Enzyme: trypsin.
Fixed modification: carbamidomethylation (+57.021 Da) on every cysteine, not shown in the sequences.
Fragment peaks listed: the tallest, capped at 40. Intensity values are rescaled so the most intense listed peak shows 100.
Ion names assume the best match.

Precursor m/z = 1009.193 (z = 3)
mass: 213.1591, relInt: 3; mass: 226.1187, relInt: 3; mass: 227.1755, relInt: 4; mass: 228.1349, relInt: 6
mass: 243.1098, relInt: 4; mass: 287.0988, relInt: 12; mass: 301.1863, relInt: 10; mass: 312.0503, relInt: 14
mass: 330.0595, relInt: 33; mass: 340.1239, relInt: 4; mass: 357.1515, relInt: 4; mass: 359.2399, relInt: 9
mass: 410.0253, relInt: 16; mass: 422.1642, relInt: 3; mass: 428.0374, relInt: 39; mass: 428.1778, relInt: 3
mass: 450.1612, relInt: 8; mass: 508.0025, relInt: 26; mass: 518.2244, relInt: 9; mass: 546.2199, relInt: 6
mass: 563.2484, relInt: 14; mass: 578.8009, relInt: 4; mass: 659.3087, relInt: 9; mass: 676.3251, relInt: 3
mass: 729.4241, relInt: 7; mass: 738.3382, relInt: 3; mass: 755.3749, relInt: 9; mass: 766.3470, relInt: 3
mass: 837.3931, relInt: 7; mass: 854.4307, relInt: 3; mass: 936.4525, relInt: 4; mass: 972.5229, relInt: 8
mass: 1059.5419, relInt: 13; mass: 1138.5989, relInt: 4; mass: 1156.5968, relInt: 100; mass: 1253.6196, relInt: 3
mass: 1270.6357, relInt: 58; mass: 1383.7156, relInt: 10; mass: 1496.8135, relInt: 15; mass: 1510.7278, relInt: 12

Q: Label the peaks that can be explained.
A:
m/z 359.2399: y3 +ALR
m/z 301.1863: y5 2+ +IE
m/z 729.4241: y6 +Q
m/z 1059.5419: y9 +SNE
m/z 1156.5968: y10 +P
m/z 578.8009: y10 2+
m/z 1270.6357: y11 +N
m/z 1383.7156: y12 +I
m/z 1496.8135: y13 +L
m/z 287.0988: b3 +NGD
m/z 450.1612: b4 +Y
m/z 563.2484: b5 +L
m/z 676.3251: b6 +I
m/z 1253.6196: y11-NH3
m/z 546.2199: b5-NH3
m/z 659.3087: b6-NH3
m/z 422.1642: a4
m/z 213.1591: internal VL
m/z 227.1755: internal LI
m/z 228.1349: internal QV
m/z 243.1098: internal NQ
m/z 357.1515: internal NNQ
m/z 428.1778: internal PSNE

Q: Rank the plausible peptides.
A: NGDYLILDAVNNQVLINPSNEQIEALR
ID confidence: 99%
Other candidates: n/a

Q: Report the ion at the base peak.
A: m/z 1156.5968 corresponds to y10, i.e. the last 10 residues (PSNEQIEALR), charge 1+.

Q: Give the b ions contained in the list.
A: b3, b4, b5 and b6.

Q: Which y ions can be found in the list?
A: y3, y5, y6, y9, y10, y11, y12 and y13.

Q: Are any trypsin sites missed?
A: No site was missed.